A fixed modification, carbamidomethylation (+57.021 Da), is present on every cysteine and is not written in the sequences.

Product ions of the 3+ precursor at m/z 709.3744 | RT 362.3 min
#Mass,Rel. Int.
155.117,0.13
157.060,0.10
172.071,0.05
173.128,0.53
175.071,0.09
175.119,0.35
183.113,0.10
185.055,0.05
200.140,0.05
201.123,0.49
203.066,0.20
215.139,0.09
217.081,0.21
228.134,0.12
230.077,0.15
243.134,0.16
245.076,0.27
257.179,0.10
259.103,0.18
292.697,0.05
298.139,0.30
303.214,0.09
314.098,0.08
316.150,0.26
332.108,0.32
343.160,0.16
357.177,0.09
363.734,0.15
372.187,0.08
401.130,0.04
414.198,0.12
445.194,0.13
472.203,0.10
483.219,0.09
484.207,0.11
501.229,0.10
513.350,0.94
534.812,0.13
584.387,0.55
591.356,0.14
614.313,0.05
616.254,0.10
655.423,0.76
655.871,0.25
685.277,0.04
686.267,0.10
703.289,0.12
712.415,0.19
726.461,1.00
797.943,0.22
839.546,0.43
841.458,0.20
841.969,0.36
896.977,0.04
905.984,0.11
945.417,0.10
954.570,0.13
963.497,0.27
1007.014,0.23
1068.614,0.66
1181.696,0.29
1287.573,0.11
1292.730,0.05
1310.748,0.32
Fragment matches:
ion	m/z
y1 +R	175.119
y2 +K	303.214
y4 +PL	513.350
y4^2	257.179
y5 +A	584.387
y5^2	292.697
y6 +A	655.423
y7 +A	726.461
y7^2	363.734
y8 +I	839.546
y9 +D	954.570
y10 +N	1068.614
y10^2	534.812
y11 +I	1181.696
y11^2	591.356
y12 +E	1310.748
y12^2	655.871
y13^2 +I	712.415
y15^2 +GN	797.943
y16^2 +S	841.458
y17^2 +Q[+0.9840]	905.984
y18^2 +D	963.497
y19^2 +S	1007.014
b2 +LS	201.123
b3 +D	316.150
b4 +Q[+0.9840]	445.194
b7 +SGN	703.289
b9 +IE	945.417
b12 +IND	1287.573
y3-17^2	200.140
y12-18	1292.730
y17-18^2	896.977
b2-18	183.113
b3-18	298.139
b7-18	685.277
b7-17	686.267
a2	173.128
internal-GN	172.071
internal-SD-28	175.071
internal-SD-18	185.055
internal-SD	203.066
internal-IE-28	215.139
internal-Q[+0.9840]S	217.081
internal-NI	228.134
internal-ND	230.077
internal-IE	243.134
internal-DQ[+0.9840]	245.076
internal-SGN	259.103
internal-SDQ[+0.9840]-18	314.098
internal-SDQ[+0.9840]	332.108
internal-IND	343.160
internal-NIE	357.177
internal-SGNI	372.187
internal-GNIE	414.198
internal-EIND	472.203
Sequences that fit:
- LSDQ[+0.9840]SGNIEINDIAAAPLKR (probable, 95%)
Backbone bonds with an ion: 17 of 19
Neutral mass: 2125.101 Da
Residues whose order the peaks leave open: G6-N7, P17-L18

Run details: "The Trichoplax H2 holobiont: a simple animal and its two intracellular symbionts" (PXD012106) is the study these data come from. The biological material was derived from Trichoplax sp. H2. The sample: material: whole animals. Proteins were digested with trypsin. MS2 spectra: HCD, acquired on Q Exactive.